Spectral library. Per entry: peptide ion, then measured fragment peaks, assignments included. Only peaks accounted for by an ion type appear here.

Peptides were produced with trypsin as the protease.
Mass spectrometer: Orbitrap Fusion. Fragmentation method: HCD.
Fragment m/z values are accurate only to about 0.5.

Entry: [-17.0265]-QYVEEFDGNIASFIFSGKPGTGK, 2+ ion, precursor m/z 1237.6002
x:374.20 | RelativeIntensity:34 | ann:b(3);
x:459.23 | RelativeIntensity:100 | ann:y(5);
x:460.24 | RelativeIntensity:26 | ann:y(5) 13C;
x:503.24 | RelativeIntensity:33 | ann:b(4);
x:632.31 | RelativeIntensity:30 | ann:b(5);
x:644.36 | RelativeIntensity:30 | ann:y(7);
x:731.38 | RelativeIntensity:30 | ann:y(8);
x:790.90 | RelativeIntensity:25 | ann:y(16)(2+);
x:878.52 | RelativeIntensity:51 | ann:y(9);
x:879.53 | RelativeIntensity:24 | ann:y(9) 13C;
x:991.63 | RelativeIntensity:17 | ann:y(10);
x:1138.65 | RelativeIntensity:20 | ann:y(11);
x:1178.53 | RelativeIntensity:23 | ann:b(10);
x:1179.45 | RelativeIntensity:17 | ann:b(10) 13C
Estimated confidence: 99%